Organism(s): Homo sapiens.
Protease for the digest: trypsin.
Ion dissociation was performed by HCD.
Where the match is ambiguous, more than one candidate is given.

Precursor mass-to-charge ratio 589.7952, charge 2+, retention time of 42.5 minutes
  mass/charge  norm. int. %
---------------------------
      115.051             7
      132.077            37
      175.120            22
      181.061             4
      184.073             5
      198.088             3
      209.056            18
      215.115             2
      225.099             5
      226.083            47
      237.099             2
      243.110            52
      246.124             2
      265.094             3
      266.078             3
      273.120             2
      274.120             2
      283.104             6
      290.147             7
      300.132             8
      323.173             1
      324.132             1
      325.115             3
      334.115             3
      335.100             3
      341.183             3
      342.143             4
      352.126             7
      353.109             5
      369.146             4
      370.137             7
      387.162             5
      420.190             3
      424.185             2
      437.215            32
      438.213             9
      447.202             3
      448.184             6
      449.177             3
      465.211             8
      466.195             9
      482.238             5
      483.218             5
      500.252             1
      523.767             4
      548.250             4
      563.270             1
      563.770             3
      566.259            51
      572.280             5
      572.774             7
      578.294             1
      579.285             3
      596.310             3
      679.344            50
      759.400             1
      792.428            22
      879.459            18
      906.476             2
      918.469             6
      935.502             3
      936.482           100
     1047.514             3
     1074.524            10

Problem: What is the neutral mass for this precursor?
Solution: 1177.576 Da. Working: subtract the proton mass 1.00728 from the m/z, then multiply by 2.

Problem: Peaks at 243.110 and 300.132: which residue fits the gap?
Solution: It works out to 57.022, which fits glycine (G) (residue mass 57.021).

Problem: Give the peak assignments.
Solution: y1+ +R (175.120); y2+ +D (290.147); y3+ +F (437.215); y4+ +Q[+0.9840] (566.259); y5+ +L (679.344); y6+ +L (792.428); y7+ +S (879.459); y8+ +G (936.482); b2+ +NQ (243.110); b3+ +G (300.132); b4+ +S (387.162); b5+ +L (500.252); y2-NH3+ (273.120); y3-NH3+ (420.190); y4-H2O+ (548.250); y8-H2O+ (918.469); y9-NH3+ (1047.514); y9-H2O++ (523.767); b2-H2O+ (225.099); b2-NH3+ (226.083); b3-NH3+ (283.104); b4-NH3+ (370.137); b5-H2O+ (482.238); b5-NH3+ (483.218); b6-NH3+ (596.310); a2+ (215.115)

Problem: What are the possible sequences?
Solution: {"NQGSLLQ[+0.9840]FDR": 0.99}

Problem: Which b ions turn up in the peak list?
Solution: b2, b3, b4 and b5.